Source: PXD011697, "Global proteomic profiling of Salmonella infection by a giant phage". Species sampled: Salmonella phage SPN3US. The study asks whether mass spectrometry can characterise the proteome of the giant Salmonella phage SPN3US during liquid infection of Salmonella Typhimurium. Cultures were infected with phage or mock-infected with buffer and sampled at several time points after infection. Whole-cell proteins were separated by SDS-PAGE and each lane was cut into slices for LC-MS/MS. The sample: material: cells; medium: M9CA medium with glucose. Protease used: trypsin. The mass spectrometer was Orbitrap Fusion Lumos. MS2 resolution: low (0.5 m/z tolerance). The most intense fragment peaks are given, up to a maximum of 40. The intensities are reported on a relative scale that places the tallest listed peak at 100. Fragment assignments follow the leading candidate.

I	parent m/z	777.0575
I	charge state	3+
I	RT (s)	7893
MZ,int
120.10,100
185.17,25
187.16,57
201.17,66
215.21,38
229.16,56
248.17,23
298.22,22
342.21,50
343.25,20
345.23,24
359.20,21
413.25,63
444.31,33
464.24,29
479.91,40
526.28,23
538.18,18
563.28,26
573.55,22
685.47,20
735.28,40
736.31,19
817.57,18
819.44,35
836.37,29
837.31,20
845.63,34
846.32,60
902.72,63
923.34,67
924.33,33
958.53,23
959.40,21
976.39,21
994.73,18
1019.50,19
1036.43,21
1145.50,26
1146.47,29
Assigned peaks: 248.17 [y2+ +TK]; 464.24 [y4+ +SE]; 563.28 [y5+ +V]; 735.28 [y7+ +GD]; 836.37 [y8+ +T]; 923.34 [y9+ +S]; 1036.43 [y10+ +L]; 215.21 [b2+ +TL]; 976.39 [b10+]; 538.18 [b11++ +V]; 1146.47 [b12+ +A]; 359.20 [y3-H2O+]; 1019.50 [y10-NH3+]; 958.53 [b10-H2O+]; 817.57 [b17-H2O++]; 187.16 [a2+]; 120.10 [imm(F)]; 736.31 [y7+ isotope]; 837.31 [y8+ isotope]; 924.33 [y9+ isotope]
Hits:
- TLAGGQEFTAVAFLSTGDVSETK, probability 0.99
Formula: C102H161N25O37 | Calculated monoisotopic mass: 2328.1485 Da | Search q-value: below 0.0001 | Source protein: Uncharacterized protein (SPN3US_0053, G5DEE6)